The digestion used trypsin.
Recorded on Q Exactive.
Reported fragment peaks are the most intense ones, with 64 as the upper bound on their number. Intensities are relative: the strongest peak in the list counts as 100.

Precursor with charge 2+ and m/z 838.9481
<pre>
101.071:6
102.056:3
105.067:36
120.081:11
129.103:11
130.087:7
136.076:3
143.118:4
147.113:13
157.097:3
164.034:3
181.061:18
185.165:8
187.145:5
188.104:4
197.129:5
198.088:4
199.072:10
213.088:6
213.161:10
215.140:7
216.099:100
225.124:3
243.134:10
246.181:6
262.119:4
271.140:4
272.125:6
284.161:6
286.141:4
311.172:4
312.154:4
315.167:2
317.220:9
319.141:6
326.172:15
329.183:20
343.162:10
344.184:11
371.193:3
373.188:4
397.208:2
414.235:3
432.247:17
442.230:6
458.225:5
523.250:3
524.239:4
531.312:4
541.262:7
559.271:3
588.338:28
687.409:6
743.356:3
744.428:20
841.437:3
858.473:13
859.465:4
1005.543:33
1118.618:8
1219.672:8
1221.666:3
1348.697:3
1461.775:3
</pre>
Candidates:
1. SQLETIFNGVGVDAVK | near certain, 99%
Chemical formula: C74H121N19O25 | Backbone bonds with an ion: 14 of 15 | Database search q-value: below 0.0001 | From protein: pyridoxal kinase (pdxK, A0A0B7GWD6) | Location: 62-77 | Order not fixed by the main ion series: S1-Q2
Marked peaks: 101.071 (immonium Q), 102.056 (immonium E), 120.081 (immonium F), 129.103 (y1-H2O), 130.087 (y1-NH3), 147.113 (y1), 157.097 (int. GV), 187.145 (int. TI-CO), 188.104 (a2), 197.129 (int. TI-H2O), 198.088 (b2-H2O), 199.072 (b2-NH3), 215.140 (int. TI), 216.099 (b2), 225.124 (int. LE-H2O), 243.134 (int. LE), 246.181 (y2), 262.119 (int. FN), 271.140 (int. NGV), 272.125 (int. GVD), 286.141 (int. VDA), 311.172 (b3-H2O), 312.154 (b3-NH3), 317.220 (y3), 319.141 (int. FNG), 326.172 (int. LET-H2O), 329.183 (b3), 343.162 (int. GVDA), 344.184 (int. LET), 371.193 (int. QLE), 414.235 (y4-H2O), 432.247 (y4), 458.225 (b4), 531.312 (y5), 541.262 (b5-H2O), 559.271 (b5), 588.338 (y6), 687.409 (y7), 744.428 (y8), 841.437 (y9-NH3), 858.473 (y9), 1005.543 (y10), 1118.618 (y11), 1219.672 (y12), 1348.697 (y13)